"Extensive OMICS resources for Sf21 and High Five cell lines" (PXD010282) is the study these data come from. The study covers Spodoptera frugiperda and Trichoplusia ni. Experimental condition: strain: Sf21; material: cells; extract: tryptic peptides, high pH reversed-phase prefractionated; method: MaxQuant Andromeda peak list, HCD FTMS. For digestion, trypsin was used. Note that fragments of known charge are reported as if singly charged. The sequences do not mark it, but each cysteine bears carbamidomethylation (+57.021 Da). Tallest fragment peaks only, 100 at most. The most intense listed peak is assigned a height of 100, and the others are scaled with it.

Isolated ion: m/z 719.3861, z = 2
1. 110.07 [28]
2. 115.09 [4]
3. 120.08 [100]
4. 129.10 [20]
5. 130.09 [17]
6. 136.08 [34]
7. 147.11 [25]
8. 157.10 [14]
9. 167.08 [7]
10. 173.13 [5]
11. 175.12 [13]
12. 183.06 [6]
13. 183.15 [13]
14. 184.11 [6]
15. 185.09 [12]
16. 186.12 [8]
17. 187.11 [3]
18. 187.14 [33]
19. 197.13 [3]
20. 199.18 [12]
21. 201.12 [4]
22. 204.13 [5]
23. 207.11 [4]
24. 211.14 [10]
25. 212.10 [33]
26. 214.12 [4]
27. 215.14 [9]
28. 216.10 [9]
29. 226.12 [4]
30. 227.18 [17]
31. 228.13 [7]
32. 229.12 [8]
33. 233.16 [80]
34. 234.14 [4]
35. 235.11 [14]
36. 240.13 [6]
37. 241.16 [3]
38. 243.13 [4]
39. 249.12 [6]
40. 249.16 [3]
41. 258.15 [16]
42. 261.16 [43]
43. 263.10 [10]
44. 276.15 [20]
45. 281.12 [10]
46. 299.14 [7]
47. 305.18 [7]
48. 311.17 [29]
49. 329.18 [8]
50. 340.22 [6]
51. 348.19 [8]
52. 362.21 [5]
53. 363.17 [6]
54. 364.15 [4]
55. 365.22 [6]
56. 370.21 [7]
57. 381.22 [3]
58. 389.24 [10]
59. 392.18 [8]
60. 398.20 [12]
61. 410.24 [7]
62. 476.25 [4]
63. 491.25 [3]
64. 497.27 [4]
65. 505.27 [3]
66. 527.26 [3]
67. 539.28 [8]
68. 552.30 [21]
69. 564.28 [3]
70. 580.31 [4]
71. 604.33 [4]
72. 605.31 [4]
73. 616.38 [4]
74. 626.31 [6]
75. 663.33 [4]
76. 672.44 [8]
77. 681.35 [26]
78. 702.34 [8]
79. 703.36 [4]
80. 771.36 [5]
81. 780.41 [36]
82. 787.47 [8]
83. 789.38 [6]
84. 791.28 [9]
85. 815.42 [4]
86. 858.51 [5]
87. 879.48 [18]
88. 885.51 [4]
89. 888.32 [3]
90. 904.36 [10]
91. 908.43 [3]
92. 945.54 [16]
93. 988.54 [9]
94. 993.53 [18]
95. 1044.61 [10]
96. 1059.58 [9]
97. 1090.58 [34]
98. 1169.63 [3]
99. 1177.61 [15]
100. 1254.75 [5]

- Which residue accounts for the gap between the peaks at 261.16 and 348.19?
  gap=87.03; residue=serine (S); residue mass=87.03

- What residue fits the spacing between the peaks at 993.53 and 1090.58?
  The gap equals 97.05 and corresponds to proline (P), which has a residue mass of 97.05.

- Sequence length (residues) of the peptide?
  The peptide has 12 residues.

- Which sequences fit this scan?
  #1 LFSPNVVEYIEK (prob. 0.99)

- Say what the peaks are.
  immonium F (120.08), y1-H2O (129.10), y1-NH3 (130.09), immonium Y (136.08), y1 (147.11), internal SP-CO (157.10), internal SP-H2O (167.08), internal PN-CO (184.11), internal SP (185.09), internal NV-CO (186.12), internal VE-CO (201.12), internal FS-CO (207.11), internal PN (212.10), internal NV (214.12), internal IE-CO (215.14), internal VE (229.12), a2 (233.16), internal FS (235.11), internal IE (243.13), y2-H2O (258.15), b2 (261.16), y2 (276.15), internal SPN-H2O (281.12), internal SPN (299.14), internal PNV (311.17), b3 (348.19), y3 (389.24), internal VEY (392.18), internal SPNV (398.20), internal PNVV (410.24), internal VVEY (491.25), y8++ (497.27), internal PNVVE (539.28), y4 (552.30), y10-H2O++ (580.31), y5-H2O (663.33), y5 (681.35), y6 (780.41), y7 (879.48), y8 (993.53), y9 (1090.58), y10 (1177.61)